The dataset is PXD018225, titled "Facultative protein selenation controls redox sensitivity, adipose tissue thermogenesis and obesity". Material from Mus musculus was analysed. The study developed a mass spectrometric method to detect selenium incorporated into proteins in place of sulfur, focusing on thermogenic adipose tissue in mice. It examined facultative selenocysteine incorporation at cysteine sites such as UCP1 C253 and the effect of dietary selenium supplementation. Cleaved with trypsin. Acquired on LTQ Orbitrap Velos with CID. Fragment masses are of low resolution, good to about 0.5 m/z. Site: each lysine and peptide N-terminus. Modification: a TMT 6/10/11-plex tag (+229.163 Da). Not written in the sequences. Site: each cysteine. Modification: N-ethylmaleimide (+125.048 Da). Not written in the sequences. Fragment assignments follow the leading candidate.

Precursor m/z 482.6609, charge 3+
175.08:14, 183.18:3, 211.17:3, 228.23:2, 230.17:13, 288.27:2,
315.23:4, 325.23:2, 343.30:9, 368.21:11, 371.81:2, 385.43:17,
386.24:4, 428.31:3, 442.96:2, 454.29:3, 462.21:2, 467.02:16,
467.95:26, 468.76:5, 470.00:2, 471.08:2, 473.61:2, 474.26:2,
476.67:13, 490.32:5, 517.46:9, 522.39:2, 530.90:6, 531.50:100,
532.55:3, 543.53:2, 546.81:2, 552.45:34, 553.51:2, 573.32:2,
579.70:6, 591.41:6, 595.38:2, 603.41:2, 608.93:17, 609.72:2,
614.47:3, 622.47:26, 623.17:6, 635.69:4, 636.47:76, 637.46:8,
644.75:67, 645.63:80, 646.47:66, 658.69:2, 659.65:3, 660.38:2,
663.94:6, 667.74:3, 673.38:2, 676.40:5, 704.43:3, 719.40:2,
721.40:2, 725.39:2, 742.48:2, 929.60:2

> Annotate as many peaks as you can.
175.08: y1 +R, 385.43: y3 +PL, 428.31: y5++ +LK, 552.45: y7++ +FT, 343.30: b1 +I, 490.32: b2 +F, 591.41: b3 +T, 704.43: b4 +L, 531.50: b5++ +K, 636.47: b7++ +PL, 368.21: y3-NH3, 315.23: a1, 476.67: precursor-H2O+++, 386.24: y3 iso1

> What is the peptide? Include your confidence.
IFTLKPLR 99%

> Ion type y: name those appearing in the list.
y1, y3, y5 and y7.

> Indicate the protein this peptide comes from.
Nucleoporin SEH1 (Seh1l, Q8R2U0), residues 247 to 254.

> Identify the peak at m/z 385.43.
At m/z 385.43 the ion is y3, which denotes the last 3 residues (PLR), charge 1+.

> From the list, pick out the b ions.
b1, b2, b3, b4, b5 and b7.